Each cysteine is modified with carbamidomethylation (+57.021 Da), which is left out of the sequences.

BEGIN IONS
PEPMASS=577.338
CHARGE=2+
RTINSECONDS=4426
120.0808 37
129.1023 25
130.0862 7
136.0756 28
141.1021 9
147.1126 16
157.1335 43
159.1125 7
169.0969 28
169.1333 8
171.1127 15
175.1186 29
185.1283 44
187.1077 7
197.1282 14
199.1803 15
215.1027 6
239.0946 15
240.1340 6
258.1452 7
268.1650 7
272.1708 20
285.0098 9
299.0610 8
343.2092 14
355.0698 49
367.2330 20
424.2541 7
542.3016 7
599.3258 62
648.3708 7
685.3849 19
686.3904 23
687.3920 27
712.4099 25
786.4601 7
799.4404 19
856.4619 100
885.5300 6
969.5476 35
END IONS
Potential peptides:
- ALIGSLGQAAPR	secure
Monoisotopic mass: 1152.6615 Da
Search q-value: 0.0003
Neutral mass: 1152.661 Da
Residues whose order the peaks leave open: A1-L2, Q8-A9
Fragment ions: y9+ = 856.4619 | y6+ = 599.3258 | b2+ = 185.1283 | a2+ = 157.1335 | y10+ = 969.5476 | y1+ = 175.1186 | int(AP) = 169.0969 | y7+ = 712.4099 | y2+ = 272.1708 | y8+ = 799.4404 | int(IG) = 171.1127 | y3+ = 343.2092 | int(AP-CO) = 141.1021 | y5+ = 542.3016 | int(IGS) = 258.1452 | b5-H2O+ = 424.2541 | int(AAP) = 240.1340

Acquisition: The proteins were cleaved with trypsin. Spectra from Q Exactive HF.